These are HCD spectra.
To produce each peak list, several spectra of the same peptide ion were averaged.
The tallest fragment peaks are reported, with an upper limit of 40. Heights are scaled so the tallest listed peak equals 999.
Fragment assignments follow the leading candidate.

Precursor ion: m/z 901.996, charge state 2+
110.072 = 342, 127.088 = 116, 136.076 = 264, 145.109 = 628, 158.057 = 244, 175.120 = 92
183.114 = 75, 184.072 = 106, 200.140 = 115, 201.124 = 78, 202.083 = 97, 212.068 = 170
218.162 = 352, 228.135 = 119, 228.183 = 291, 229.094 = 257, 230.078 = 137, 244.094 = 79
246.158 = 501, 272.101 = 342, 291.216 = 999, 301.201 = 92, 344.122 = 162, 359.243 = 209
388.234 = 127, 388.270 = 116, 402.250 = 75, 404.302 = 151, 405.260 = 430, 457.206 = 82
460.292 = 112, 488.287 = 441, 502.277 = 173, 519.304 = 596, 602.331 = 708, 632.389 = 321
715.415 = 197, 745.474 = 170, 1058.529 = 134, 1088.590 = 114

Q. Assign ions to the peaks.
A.
145.109  cleaved tag
200.140  internal-NI-CO
202.083  internal-ND-CO
218.162  a1
228.135  internal-NI
229.094  internal-NN
230.078  internal-ND
244.094  internal-EN
246.158  b1
291.216  y1
344.122  internal-NND
359.243  b2
388.234  y2-NH3
405.260  y2
457.206  internal-INND
460.292  a3
488.287  b3
502.277  y3-NH3
519.304  y3
602.331  b4
632.389  y4
715.415  b5
745.474  y5
1058.529  b8
1088.590  y8

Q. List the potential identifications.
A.
  [+144.1021]-TLENINNDIINNK[+144.1021]: firm

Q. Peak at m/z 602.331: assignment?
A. Ion: b4. m/z: 602.331. Corresponds to the first 4 residues (TLEN), charge 1+.

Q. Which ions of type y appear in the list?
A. y1, y2, y3, y4, y5 and y8.

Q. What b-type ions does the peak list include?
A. b1, b2, b3, b4, b5 and b8.